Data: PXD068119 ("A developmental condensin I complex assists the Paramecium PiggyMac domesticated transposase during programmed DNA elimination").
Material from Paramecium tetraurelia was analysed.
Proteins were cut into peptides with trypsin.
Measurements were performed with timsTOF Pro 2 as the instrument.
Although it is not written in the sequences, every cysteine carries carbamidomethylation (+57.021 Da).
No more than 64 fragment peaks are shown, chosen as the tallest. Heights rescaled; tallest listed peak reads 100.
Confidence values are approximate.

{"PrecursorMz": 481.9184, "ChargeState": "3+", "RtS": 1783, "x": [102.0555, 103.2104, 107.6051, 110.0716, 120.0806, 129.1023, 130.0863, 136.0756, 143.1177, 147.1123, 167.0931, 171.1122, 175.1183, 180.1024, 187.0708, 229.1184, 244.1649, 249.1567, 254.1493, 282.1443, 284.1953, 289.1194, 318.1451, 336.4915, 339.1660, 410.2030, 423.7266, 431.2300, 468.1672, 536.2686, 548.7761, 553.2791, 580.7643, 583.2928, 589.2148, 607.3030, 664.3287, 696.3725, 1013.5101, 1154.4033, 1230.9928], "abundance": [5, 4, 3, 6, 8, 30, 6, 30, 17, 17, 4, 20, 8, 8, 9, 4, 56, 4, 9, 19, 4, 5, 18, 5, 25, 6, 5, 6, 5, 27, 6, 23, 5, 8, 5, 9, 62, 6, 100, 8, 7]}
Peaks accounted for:
y1 147.11
y5 583.29
y6 696.37
y9 1013.51
b2 171.11
b3 284.20
b4 431.23
y1-H2O 129.10
y1-NH3 130.09
a2 143.12
GIM[+15.9949] internal 318.15
imm(H) 110.07
imm(Y) 136.08
Best candidate: IGIM[+15.9949]PGYIHQNGK
How sure: very high
Molecular formula: C64H102N18O18S
Error: -0.4 ppm
Intensity explained: 44%
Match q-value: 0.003
Precursor neutral mass: 1442.733 Da